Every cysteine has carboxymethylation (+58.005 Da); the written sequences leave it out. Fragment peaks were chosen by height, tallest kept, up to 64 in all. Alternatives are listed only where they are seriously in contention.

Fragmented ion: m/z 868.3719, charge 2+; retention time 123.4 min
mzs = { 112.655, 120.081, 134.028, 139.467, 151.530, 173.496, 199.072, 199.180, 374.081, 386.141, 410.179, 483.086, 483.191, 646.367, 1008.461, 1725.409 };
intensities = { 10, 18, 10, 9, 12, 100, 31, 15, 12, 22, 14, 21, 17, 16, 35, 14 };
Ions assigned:
F immonium	120.081
b3	386.141
y8	1008.461
Call: (pyro)-QLCVNEPFEETEEK
How sure: uncertain, 60%
Competing matches: another sequence or form - uncertain, 40%
Measured neutral mass: 1734.729 Da

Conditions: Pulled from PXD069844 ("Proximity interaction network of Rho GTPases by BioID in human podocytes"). The sample was obtained from Homo sapiens. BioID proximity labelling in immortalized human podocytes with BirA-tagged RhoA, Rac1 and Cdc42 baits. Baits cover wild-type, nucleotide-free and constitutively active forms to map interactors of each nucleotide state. The sample: material: immortalized podocytes, streptavidin pulldown; treatment: BioID bait Rac1; genotype: nucleotide-free mutant. Proteins were proteolysed with trypsin. The mass spectrometer was Orbitrap Fusion.